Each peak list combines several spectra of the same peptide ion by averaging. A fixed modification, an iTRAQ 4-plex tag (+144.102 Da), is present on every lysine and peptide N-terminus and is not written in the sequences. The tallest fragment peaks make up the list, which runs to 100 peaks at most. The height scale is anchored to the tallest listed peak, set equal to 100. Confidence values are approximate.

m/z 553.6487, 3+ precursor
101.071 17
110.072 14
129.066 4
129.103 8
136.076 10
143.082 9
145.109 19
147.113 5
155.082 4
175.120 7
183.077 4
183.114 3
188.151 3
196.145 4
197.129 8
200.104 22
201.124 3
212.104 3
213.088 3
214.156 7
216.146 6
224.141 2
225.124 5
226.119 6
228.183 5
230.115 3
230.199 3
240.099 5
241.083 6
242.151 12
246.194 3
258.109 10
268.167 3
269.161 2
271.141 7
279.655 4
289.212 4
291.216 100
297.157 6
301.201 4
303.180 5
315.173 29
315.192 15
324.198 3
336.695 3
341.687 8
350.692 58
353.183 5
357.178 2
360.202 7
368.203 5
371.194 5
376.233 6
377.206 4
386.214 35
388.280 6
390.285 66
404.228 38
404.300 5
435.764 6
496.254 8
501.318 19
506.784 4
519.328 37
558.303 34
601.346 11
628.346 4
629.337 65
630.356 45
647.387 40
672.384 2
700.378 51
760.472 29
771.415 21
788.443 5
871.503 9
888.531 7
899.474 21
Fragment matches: 101.071 (imm Q); 129.066 (GA internal); 143.082 (AA internal); 145.109 (intact tag); 155.082 (PG internal); 188.151 (a1); 200.104 (AQ internal); 214.156 (QI-CO internal); 216.146 (b1); 226.119 (PGA internal); 230.115 (QE-CO internal); 240.099 (QE-H2O internal); 242.151 (QI internal); 258.109 (QE internal); 271.141 (AAQ internal); 291.216 (y1); 297.157 (PGAA internal); 303.180 (b2); 315.192 (y4-H2O²⁺); 324.198 (y4²⁺); 353.183 (IQE-H2O internal); 357.178 (QEV internal); 371.194 (IQE internal); 376.233 (a3); 386.214 (b3-H2O); 390.285 (y2); 404.228 (b3); 435.764 (y6-H2O²⁺); 496.254 (PGAAAQ internal); 501.318 (y3-H2O); 519.328 (y3); 558.303 (b5); 601.346 (a6); 629.337 (b6); 630.356 (y4-NH3); 647.387 (y4); 672.384 (a7); 700.378 (b7); 760.472 (y5); 771.415 (b8); 871.503 (y6-NH3); 888.531 (y6); 899.474 (b9)
First choice: ASTPGAAAQIQEVK - 99%
Mods: only the fixed ones
Calculated monoisotopic mass: 1657.9243 Da
Intensity explained: 77%
Backbone bonds with an ion: 12 of 13

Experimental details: Organism: Plasmodium falciparum. Method used for fragmentation: HCD.